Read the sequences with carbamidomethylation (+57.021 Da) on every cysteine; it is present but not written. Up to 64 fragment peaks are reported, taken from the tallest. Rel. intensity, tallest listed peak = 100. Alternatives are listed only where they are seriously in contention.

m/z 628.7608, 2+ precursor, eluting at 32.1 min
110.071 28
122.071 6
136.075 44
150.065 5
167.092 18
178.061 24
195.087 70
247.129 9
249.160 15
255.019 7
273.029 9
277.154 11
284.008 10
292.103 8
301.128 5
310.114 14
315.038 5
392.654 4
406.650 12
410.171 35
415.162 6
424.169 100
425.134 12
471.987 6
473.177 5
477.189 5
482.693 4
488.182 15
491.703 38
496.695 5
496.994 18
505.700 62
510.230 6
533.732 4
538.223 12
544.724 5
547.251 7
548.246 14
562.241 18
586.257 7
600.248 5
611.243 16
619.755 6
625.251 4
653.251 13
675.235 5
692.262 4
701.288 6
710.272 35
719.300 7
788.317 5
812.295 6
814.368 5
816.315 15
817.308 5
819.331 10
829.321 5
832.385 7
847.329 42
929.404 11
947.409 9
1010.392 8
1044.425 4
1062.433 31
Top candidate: GHDDLGDHYLD 99%
Precursor mass error: -2.8 ppm | Intensity explained: 67% | Backbone bonds with an ion: 9 of 10 | Protein's organism: Homo sapiens | Precursor neutral mass: 1255.507 Da
Annotation:
110.071 28 immonium H
122.071 6 ?
136.075 44 immonium Y
150.065 5 ?
167.092 18 a2
178.061 24 ?
195.087 70 b2
247.129 9 y2
249.160 15 internal YL-CO
255.019 7 ?
273.029 9 ?
277.154 11 internal YL
284.008 10 ?
292.103 8 b3-H2O
301.128 5 internal HY
310.114 14 b3
315.038 5 ?
392.654 4 ?
406.650 12 ?
410.171 35 ?
415.162 6 b8-H2O 2+
424.169 100 b8 2+
425.134 12 ?
471.987 6 ?
473.177 5 internal GDHY
477.189 5 ?
482.693 4 ?
488.182 15 ?
491.703 38 ?
496.695 5 b9-H2O 2+
496.994 18 ?
505.700 62 b9 2+
510.230 6 a5
533.732 4 ?
538.223 12 b5
544.724 5 ?
547.251 7 y4
548.246 14 ?
562.241 18 b10 2+
586.257 7 ?
600.248 5 y10 2+
611.243 16 ?
619.755 6 prec-H2O 2+
625.251 4 ?
653.251 13 ?
675.235 5 ?
692.262 4 b7-H2O
701.288 6 y6-H2O
710.272 35 b7
719.300 7 y6
788.317 5 ?
812.295 6 ?
814.368 5 y7-H2O
816.315 15 ?
817.308 5 ?
819.331 10 a8
829.321 5 b8-H2O
832.385 7 y7
847.329 42 b8
929.404 11 y8-H2O
947.409 9 y8
1010.392 8 b9
1044.425 4 y9-H2O
1062.433 31 y9

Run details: Sample from Homo sapiens. Fragmentation by HCD.